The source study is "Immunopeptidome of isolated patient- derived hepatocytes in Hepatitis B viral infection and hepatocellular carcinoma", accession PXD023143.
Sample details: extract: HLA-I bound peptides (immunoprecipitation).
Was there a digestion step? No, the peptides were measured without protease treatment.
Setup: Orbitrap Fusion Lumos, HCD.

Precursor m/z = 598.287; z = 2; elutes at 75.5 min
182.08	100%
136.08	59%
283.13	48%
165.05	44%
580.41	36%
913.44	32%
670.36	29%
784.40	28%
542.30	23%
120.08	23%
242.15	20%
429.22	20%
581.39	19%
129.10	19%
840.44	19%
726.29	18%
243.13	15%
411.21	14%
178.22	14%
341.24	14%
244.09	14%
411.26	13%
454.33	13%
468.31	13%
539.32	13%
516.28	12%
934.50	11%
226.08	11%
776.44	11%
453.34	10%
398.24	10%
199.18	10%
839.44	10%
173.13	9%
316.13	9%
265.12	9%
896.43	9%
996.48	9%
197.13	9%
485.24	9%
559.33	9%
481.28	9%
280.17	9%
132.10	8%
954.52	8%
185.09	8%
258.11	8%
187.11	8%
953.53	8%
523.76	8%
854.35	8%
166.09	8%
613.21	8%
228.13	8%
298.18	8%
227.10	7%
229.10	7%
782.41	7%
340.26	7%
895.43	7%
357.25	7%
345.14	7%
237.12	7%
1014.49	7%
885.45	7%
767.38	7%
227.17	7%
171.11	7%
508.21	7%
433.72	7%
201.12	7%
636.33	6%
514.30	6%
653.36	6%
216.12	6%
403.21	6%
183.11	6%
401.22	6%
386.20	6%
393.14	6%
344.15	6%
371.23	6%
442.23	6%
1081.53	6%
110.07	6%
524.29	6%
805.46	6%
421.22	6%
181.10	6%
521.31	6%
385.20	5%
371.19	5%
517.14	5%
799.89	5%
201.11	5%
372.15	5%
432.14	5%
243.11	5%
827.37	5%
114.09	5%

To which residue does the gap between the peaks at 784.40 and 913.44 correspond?
The peaks are 129.04 apart, matching glutamate (E) with residue mass 129.04.

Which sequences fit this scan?
1. MPSILQNETY, 98%

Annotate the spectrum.
182.08 -> y1+ | 136.08 -> immonium Y | 283.13 -> y2+ | 913.44 -> b8+ | 670.36 -> b6+ | 784.40 -> b7+ | 542.30 -> b5+ | 429.22 -> b4+ | 411.21 -> b4-H2O+ | 411.26 -> internal-PSIL | 539.32 -> internal-PSILQ | 316.13 -> b3+ | 265.12 -> y2-H2O+ | 996.48 -> b9-H2O+ | 485.24 -> internal-LQNE | 280.17 -> internal-PSI-H2O | 298.18 -> internal-PSI | 229.10 -> b2+ | 895.43 -> b8-H2O+ | 345.14 -> internal-NET | 1014.49 -> b9+ | 885.45 -> a8+ | 767.38 -> b7-NH3+ | 508.21 -> y4-H2O+ | 514.30 -> a5+ | 653.36 -> internal-PSILQN | 401.22 -> a4+ | 524.29 -> b5-H2O+ | 201.11 -> a2+ | 372.15 -> internal-QNE

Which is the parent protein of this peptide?
Arf-GAP with SH3 domain, ANK repeat and PH domain-containing protein 2 (ASAP2, O43150), residues 754 to 763.

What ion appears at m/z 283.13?
Ion: y2+. m/z: 283.13. Corresponds to the last 2 residues (TY), charge 1+.